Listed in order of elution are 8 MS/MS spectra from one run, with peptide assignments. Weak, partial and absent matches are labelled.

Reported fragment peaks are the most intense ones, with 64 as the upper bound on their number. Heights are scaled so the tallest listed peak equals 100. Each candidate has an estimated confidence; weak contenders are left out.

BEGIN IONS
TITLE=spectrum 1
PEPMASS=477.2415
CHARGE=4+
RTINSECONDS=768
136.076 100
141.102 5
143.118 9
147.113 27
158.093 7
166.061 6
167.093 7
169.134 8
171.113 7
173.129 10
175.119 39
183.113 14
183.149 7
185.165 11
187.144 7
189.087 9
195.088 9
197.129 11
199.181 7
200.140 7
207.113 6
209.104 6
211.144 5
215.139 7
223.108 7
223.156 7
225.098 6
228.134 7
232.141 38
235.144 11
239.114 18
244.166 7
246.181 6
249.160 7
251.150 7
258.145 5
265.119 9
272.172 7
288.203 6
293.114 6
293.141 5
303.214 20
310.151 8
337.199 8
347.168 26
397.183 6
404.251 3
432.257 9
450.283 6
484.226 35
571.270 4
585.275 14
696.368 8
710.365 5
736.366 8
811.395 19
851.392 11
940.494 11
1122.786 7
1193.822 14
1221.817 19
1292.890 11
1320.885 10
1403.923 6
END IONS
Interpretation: THASYEYIKDTYEKR with an M+2 precursor
Certainty: 90%
Formula: C85H126N22O28
Intensity explained: 31%
Bond coverage: 8 of 14
Precursor neutral mass: 1904.937 Da (M+2 peak)
Assignments: 136.076 [immonium Y]; 158.093 [y1-NH3]; 175.119 [y1]; 239.114 [b2]; 303.214 [y2]; 310.151 [b3]; 397.183 [b4]; 432.257 [y3]; 696.368 [y5]; 811.395 [y6]

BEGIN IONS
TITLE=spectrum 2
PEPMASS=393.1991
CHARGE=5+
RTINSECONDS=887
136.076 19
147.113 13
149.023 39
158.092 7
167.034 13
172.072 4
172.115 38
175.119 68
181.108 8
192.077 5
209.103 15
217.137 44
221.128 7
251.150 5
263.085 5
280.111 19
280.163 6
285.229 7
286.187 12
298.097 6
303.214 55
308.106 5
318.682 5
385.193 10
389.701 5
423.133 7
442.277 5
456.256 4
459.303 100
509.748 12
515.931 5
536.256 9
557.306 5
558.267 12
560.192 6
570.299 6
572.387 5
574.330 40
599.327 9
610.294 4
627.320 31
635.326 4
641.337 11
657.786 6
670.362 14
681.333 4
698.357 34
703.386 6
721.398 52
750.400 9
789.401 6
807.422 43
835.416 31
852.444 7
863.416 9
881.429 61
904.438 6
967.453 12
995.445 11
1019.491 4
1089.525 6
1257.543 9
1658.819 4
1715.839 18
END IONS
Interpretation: MLGNGRLEAHC[Carbamidomethyl]FDGVKR with an M+2 precursor
Certainty: 98%
Formula: C82H134N28O24S2
Intensity explained: 57%
Bond coverage: 10 of 16
Precursor neutral mass: 1960.959 Da (M+2 peak)
Assignments: 158.092 [y1-NH3]; 172.072 [int. GN]; 175.119 [y1]; 181.108 [int. AH-CO]; 209.103 [int. AH]; 217.137 [a2]; 280.111 [int. C[Carbamidomethyl]F-CO]; 286.187 [y2-NH3]; 298.097 [int. HC[Carbamidomethyl]]; 303.214 [y2]; 308.106 [int. C[Carbamidomethyl]F]; 385.193 [int. GNGR]; 423.133 [int. C[Carbamidomethyl]FD]; 442.277 [y4-NH3]; 456.256 [int. GRLE]; 459.303 [y4]; 509.748 [y8²⁺]; 536.256 [y9-H2O²⁺]; 557.306 [y5-NH3]; 560.192 [int. HC[Carbamidomethyl]FD]; 574.330 [y5]; 703.386 [y6-H2O]; 721.398 [y6]; 863.416 [y7-H2O]; 881.429 [y7]; 1089.525 [y9]; 1658.819 [y14]; 1715.839 [y15]

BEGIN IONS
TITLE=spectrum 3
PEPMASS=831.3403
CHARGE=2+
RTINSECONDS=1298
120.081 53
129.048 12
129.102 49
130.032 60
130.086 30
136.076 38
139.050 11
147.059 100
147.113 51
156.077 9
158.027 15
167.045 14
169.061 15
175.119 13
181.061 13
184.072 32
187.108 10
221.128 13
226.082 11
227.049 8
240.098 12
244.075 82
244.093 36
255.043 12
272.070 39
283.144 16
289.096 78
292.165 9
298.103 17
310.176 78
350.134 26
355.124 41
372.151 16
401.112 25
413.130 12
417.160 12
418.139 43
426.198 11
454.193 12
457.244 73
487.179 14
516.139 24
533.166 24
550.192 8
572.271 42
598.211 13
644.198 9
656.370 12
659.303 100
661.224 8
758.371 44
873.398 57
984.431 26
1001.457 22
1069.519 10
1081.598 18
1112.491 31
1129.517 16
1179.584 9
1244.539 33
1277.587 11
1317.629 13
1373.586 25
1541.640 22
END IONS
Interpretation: C[Propionamide]NEDQQDVSDFYK
Certainty: 75%
Precursor neutral mass: 1660.666 Da
Assignments: 120.081 [immonium F]; 129.102 [y1-H2O]; 130.086 [y1-NH3]; 136.076 [immonium Y]; 147.059 [a1]; 147.113 [y1]; 187.108 [int. VS]; 226.082 [int. NE-H2O]; 244.093 [int. NE]; 272.070 [b2-NH3]; 289.096 [b2]; 292.165 [y2-H2O]; 310.176 [y2]; 350.134 [int. SDF]; 372.151 [int. DQQ]; 401.112 [b3-NH3]; 417.160 [int. DVSD]; 418.139 [b3]; 457.244 [y3]; 487.179 [int. NEDQ]; 516.139 [b4-NH3]; 533.166 [b4]; 572.271 [y4]; 644.198 [b5-NH3]; 659.303 [y5]; 661.224 [b5]; 758.371 [y6]; 873.398 [y7]; 984.431 [y8-NH3]; 1001.457 [y8]; 1112.491 [y9-NH3]; 1129.517 [y9]; 1244.539 [y10]; 1373.586 [y11]

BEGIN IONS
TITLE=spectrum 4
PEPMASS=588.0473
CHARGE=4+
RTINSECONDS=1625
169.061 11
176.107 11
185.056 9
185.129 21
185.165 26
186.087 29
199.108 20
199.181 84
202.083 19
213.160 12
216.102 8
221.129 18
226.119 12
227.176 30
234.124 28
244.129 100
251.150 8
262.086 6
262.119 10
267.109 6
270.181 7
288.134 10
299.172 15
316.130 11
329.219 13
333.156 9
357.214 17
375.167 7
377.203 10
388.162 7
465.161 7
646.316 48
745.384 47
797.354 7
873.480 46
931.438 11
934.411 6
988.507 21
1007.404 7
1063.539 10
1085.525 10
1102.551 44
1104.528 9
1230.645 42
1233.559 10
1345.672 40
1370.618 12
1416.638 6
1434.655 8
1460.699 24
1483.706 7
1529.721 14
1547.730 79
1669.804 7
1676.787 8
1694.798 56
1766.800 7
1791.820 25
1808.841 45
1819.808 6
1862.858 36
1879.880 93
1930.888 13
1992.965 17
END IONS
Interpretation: not identified
Precursor neutral mass: 2348.160 Da

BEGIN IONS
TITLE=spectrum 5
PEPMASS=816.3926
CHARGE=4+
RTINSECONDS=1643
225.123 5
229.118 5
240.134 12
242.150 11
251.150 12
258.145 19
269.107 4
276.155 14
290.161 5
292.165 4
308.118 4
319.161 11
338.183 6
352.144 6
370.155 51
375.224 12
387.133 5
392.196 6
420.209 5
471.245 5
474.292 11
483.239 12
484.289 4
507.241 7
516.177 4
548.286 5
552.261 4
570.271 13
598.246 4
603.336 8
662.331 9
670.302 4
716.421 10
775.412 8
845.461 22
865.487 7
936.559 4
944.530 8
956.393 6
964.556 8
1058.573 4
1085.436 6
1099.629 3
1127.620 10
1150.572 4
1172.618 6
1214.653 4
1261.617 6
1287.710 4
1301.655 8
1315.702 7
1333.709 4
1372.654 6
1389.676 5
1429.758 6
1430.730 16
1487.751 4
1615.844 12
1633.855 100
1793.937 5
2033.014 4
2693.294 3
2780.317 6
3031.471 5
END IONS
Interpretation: TMHISPC[Propionamide]DEKQESLYKENNVELEVVEK
Certainty: 70%
Precursor neutral mass: 3261.541 Da
Assignments: 258.145 [y2-H2O]; 276.155 [y2]; 338.183 [int. HIS]; 352.144 [b3-H2O]; 370.155 [b3]; 375.224 [y3]; 387.133 [int. PC[Propionamide]D]; 471.245 [int. VELE]; 474.292 [y4]; 483.239 [b4]; 516.177 [int. PC[Propionamide]DE]; 552.261 [b5-H2O]; 570.271 [b5]; 603.336 [y5]; 716.421 [y6]; 845.461 [y7]; 944.530 [y8]; 956.393 [b8]; 1058.573 [y9]; 1085.436 [b9]; 1172.618 [y10]; 1301.655 [y11]; 1429.758 [y12]; 2033.014 [y17-NH3]; 2693.294 [y22]; 2780.317 [y23]

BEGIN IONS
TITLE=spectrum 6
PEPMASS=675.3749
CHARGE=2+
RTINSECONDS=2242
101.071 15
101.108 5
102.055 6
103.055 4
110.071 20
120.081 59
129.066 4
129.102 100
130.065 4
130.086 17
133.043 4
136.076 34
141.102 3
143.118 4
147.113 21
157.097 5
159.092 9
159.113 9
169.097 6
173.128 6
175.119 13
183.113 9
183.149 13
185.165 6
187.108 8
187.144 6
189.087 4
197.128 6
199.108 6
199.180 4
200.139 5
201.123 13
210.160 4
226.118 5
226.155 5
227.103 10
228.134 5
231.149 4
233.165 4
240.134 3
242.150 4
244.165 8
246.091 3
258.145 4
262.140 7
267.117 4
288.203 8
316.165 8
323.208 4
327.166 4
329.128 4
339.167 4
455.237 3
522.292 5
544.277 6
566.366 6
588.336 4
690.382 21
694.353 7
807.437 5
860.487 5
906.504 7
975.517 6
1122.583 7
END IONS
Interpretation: KVFN[Deamidated]GIPAFLDK
Certainty: 98%
Formula: C65H100N14O17
Mass error: -2.8 ppm
Intensity explained: 43%
Bond coverage: 6 of 11
Precursor neutral mass: 1348.735 Da
Assignments: 101.108 [a1]; 120.081 [immonium F]; 129.102 [y1-H2O]; 130.086 [y1-NH3]; 147.113 [y1]; 210.160 [b2-H2O]; 262.140 [y2]; 316.165 [int. PAF]; 522.292 [y4]; 544.277 [int. PAFLD]; 690.382 [y6]; 860.487 [y8]; 1122.583 [y10]

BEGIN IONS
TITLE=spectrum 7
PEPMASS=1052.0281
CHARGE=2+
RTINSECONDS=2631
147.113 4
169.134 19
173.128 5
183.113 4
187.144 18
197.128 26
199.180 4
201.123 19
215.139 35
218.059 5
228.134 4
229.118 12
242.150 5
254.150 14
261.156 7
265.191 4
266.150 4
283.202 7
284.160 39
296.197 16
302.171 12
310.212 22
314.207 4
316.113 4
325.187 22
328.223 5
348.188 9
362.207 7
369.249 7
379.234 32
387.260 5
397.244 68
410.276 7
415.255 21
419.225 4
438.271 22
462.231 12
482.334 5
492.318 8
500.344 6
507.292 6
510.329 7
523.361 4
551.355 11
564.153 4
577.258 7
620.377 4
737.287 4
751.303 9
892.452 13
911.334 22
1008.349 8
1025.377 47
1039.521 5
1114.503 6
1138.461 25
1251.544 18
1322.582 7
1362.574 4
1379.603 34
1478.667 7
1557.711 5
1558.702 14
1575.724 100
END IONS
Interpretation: ITLSLPVGALINC[Carbamidomethyl]C[Propionamide]DNSGGK
Certainty: 90%
Formula: C88H151N25O30S2
Mass error: -4.0 ppm
Intensity explained: 80%
Bond coverage: 17 of 19
Precursor neutral mass: 2102.042 Da
Assignments: 147.113 [y1]; 173.128 [int. LS-CO]; 183.113 [int. LS-H2O]; 187.144 [a2]; 197.128 [b2-H2O]; 201.123 [int. LS]; 215.139 [b2]; 228.134 [int. IN]; 242.150 [int. GAL]; 254.150 [int. PVG]; 261.156 [y3]; 284.160 [int. TLS-H2O]; 296.197 [int. LSL-H2O]; 302.171 [int. TLS]; 310.212 [b3-H2O]; 314.207 [int. LSL]; 325.187 [int. PVGA]; 328.223 [b3]; 348.188 [y4]; 387.260 [a4]; 397.244 [b4-H2O]; 415.255 [b4]; 438.271 [int. PVGAL]; 462.231 [y5]; 510.329 [b5-H2O]; 551.355 [int. PVGALI]; 564.153 [int. NC[Carbamidomethyl]C[Propionamide]D]; 577.258 [y6]; 751.303 [y7]; 911.334 [y8]; 1008.349 [y9-NH3]; 1025.377 [y9]; 1138.461 [y10]; 1251.544 [y11]; 1322.582 [y12]; 1362.574 [y13-NH3]; 1379.603 [y13]; 1478.667 [y14]; 1557.711 [y15-H2O]; 1558.702 [y15-NH3]; 1575.724 [y15]

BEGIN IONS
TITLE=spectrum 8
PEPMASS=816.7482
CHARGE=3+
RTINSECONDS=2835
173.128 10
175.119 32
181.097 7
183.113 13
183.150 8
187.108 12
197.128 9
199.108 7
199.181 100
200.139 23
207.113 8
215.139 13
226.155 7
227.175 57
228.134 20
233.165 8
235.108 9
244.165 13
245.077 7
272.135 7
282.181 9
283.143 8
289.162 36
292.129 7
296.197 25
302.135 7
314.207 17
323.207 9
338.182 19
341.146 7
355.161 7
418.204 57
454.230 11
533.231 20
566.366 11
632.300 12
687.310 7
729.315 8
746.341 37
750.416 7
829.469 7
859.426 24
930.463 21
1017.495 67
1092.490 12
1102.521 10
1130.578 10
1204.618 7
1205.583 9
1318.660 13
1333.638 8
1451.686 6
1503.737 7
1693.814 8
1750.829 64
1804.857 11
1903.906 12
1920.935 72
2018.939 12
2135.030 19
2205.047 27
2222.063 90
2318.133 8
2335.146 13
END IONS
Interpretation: ILSVDGIGEIANNLSALNVDENR with a sodium ion in place of a proton (+21.982 Da) (unlocalised)
Certainty: 90%
Precursor neutral mass: 2447.223 Da
Assignments: 175.119 [y1]; 187.108 [int. SV]; 199.181 [a2]; 200.139 [int. NL-CO]; 227.175 [b2]; 228.134 [int. NL]; 245.077 [int. DE]; 272.135 [y2-NH3]; 289.162 [y2]; 296.197 [b3-H2O]; 302.135 [int. SVD]; 314.207 [b3]; 418.204 [y3]; 533.231 [y4]; 632.300 [y5]; 729.315 [y6-NH3]; 746.341 [y6]; 859.426 [y7]; 930.463 [y8]; 1017.495 [y9]; 1102.521 [y21-H2O²⁺]; 1130.578 [y10]; 1204.618 [b12]; 1318.660 [b13]; 1693.814 [y15]; 1750.829 [y16]; 1903.906 [y18-NH3]; 1920.935 [y18]; 2018.939 [y19-NH3]; 2135.030 [y20]; 2205.047 [y21-NH3]; 2222.063 [y21]; 2318.133 [y22-NH3]; 2335.146 [y22]

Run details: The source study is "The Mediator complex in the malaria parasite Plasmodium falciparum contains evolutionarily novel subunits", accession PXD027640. The sample derives from Plasmodium falciparum 3D7. The sample: strain: 3D7; genotype: PfMed31 HA-tagged; treatment: bait: PfMed31-HA. Proteins were subjected to digestion with trypsin. The instrument was Q Exactive.